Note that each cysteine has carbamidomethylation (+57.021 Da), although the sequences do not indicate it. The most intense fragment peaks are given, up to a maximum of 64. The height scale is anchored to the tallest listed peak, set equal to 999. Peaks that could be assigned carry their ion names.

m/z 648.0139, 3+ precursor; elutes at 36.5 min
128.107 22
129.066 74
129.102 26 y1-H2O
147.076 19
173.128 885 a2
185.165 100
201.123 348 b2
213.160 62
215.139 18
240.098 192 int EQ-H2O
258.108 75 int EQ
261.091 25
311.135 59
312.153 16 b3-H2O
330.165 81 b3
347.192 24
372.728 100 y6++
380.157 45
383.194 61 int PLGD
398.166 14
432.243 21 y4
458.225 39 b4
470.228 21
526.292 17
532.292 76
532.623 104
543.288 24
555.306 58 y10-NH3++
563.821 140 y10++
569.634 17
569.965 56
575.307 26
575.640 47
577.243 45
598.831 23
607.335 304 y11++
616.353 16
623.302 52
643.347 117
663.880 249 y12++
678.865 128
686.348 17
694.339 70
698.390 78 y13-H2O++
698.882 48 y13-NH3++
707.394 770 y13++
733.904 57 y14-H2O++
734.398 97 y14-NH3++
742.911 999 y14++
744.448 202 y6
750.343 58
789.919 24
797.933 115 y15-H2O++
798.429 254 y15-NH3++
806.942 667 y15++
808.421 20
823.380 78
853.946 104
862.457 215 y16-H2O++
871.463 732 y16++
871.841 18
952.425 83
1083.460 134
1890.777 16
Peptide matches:
* SLEQASLSPLGDRRPSTK (99%)
Error: -4.2 ppm
Cleavages seen: 9 of 17
Measured neutral mass: 1941.020 Da
Order taken from the database: S1-L2, P9-D12, P15-K18

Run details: Sample: Homo sapiens. Proteins were cut into peptides with trypsin. Precursor fragmentation: HCD.